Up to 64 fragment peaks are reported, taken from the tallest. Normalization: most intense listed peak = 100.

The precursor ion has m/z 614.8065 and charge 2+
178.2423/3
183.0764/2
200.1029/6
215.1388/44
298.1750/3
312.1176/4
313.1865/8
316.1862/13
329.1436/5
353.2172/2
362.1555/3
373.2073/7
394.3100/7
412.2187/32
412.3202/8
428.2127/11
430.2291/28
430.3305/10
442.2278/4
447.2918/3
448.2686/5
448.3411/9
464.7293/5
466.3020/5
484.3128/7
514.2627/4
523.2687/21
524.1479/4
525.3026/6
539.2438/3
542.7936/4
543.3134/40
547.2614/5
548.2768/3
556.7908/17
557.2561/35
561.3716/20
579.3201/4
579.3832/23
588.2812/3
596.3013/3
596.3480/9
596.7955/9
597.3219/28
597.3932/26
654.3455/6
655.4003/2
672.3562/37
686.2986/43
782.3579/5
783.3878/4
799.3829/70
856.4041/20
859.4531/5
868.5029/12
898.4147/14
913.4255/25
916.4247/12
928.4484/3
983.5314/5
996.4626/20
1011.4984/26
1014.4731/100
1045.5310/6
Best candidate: AQLDEELGGTPV (prob. 0.99)
Elemental formula: C52H85N13O21
Calculated monoisotopic mass: 1227.5983 Da
Mass error: +0.1 ppm
Explained intensity: 68%
Bond coverage: 9 of 11
Precursor neutral mass: 1227.598 Da
Annotated peaks:
1014.4731 b10
799.3829 b7
215.1388 y2
686.2986 b6
543.3134 y6
672.3562 y7
557.2561 b5
412.2187 y5-18
430.2291 y5
1011.4984 y10-18
913.4255 b9
996.4626 b10-18
856.4041 b8
898.4147 y9-18
316.1862 y3
916.4247 y9
428.2127 b4
313.1865 b3
373.2073 y4
654.3455 y7-18
200.1029 b2
525.3026 y6-18
782.3579 b7-17
783.3878 y8-18
539.2438 b5-18
298.1750 y3-18
183.0764 b2-17
Another precursor seems to contribute: ALWGKVNVDEV (2+, m/z 615.33): y3 362.1555, y8 859.4531, b8 868.5029, b9 983.5314, y9 1045.5310

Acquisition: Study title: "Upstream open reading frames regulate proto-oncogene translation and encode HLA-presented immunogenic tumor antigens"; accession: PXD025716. Derived from Homo sapiens. Conditions of this sample: material: CD34-enriched hematopoietic progenitor cells from mobilized blood; clinical group: benign (no hematological malignancy); extract: HLA class I peptides (W6/32 immunoaffinity); method: nano-LC-MS/MS, Orbitrap Fusion Lumos, CID, positive. The peptides were measured without protease digestion. Fragment ions were generated by CID.